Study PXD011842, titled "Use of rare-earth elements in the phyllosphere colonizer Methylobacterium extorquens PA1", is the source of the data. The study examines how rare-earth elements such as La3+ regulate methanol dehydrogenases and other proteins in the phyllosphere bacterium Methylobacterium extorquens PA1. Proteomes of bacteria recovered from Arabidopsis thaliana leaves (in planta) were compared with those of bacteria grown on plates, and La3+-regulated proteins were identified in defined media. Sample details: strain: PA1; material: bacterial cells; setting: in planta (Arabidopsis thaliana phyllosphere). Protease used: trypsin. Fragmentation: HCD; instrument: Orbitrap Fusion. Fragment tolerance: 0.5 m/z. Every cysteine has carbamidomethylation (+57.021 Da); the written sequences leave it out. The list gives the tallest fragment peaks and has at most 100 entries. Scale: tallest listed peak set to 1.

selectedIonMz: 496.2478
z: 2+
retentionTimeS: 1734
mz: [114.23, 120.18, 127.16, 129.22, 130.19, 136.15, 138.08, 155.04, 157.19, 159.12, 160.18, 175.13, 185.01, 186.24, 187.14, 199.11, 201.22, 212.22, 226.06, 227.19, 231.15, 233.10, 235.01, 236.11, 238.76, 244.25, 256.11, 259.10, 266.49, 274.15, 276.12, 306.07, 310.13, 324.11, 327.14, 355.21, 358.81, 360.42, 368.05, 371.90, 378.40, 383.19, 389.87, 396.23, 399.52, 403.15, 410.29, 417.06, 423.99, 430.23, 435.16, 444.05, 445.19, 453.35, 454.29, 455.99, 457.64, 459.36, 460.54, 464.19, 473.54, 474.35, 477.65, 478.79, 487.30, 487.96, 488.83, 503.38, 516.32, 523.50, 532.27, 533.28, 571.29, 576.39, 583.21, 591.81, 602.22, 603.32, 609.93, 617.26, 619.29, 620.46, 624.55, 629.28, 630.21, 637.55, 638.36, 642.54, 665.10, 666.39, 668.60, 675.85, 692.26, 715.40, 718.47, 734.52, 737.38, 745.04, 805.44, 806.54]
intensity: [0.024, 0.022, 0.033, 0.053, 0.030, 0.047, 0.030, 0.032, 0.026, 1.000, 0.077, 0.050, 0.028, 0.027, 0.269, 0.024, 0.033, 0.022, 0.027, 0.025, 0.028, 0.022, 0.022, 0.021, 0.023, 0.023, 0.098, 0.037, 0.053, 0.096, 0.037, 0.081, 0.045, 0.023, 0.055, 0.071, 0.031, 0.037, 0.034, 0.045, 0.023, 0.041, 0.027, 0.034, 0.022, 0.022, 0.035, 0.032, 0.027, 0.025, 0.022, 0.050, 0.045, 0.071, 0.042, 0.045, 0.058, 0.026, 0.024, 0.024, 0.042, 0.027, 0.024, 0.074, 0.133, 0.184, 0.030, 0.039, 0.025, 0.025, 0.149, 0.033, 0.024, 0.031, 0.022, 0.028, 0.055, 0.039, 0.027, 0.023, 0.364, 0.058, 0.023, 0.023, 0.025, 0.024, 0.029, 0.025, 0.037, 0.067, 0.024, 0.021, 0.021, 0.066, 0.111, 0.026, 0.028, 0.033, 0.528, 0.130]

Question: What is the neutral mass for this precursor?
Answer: 990.481 Da; that is (m/z − 1.00728) times 2.

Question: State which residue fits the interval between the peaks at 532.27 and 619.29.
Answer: The spacing of 87.02 matches serine (S), whose residue mass is 87.03.

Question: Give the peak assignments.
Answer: 159.12 = a2 | 175.13 = y1 | 187.14 = b2 | 256.11 = b3-H2O | 274.15 = b3 | 306.07 = y2 | 355.21 = b4-H2O | 435.16 = y3 | 487.30 = precursor-H2O++ | 532.27 = y4 | 533.28 = y4 iso1 | 619.29 = y5 | 620.46 = y5 iso1 | 718.47 = y6 | 805.44 = y7 | 806.54 = y7 iso1

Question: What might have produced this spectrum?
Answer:
1. SVSVSPEMR, firm

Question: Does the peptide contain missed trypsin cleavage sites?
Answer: No missed sites.

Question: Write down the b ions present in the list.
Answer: b2 and b3.

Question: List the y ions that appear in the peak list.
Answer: y1, y2, y3, y4, y5, y6 and y7.

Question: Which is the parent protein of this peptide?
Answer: Uncharacterized protein (KEC54_01225, A0A2N9AH06), residues 21 to 29.